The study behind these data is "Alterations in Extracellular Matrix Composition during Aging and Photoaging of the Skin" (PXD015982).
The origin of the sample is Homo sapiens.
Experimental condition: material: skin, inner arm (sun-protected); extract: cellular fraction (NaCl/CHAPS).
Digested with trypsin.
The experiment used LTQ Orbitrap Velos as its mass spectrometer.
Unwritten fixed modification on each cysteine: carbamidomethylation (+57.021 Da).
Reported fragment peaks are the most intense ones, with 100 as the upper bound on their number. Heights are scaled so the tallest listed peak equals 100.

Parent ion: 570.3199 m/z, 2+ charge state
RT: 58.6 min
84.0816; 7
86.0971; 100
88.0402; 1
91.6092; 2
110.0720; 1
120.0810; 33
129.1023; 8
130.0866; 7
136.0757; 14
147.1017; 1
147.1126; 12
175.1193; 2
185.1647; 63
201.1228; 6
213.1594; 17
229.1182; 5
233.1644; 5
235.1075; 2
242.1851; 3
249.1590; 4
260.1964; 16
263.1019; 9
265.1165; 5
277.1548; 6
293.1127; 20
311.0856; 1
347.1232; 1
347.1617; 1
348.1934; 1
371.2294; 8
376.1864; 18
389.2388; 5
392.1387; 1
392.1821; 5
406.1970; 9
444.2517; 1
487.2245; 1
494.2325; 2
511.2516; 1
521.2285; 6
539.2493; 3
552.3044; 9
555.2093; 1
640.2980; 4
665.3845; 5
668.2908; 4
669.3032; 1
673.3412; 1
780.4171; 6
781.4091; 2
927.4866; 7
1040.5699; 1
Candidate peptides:
  VLFDIYEIK: 99%
Mods: none | Calculated monoisotopic mass: 1138.6274 Da | Share of listed intensity explained: 91% | Cleavages seen: 8 of 8 | Protein: Annexin A11 (ANXA11, P50995) | Protein's organism: Homo sapiens | Specificity: one end was not made by the enzyme | Residues whose order the peaks leave open: none
Fragment annotation:
imm K-NH3: 84.08
imm L/I: 86.10
imm D: 88.04
imm F: 120.08
y1-H2O: 129.10
y1-NH3: 130.09
imm Y: 136.08
y1: 147.11
a2: 185.16
internal-DI-CO: 201.12
b2: 213.16
internal-DI: 229.12
internal-FD-CO: 235.11
y2-H2O: 242.19
internal-IY-CO: 249.16
y2: 260.20
internal-FD: 263.10
internal-YE-CO: 265.12
internal-IY: 277.15
internal-YE: 293.11
y3-H2O: 371.23
internal-LFD: 376.19
y3: 389.24
internal-DIY: 392.18
internal-IYE: 406.20
internal-FDIY: 539.25
y4: 552.30
y5: 665.38
y6: 780.42
y7: 927.49
y8: 1040.57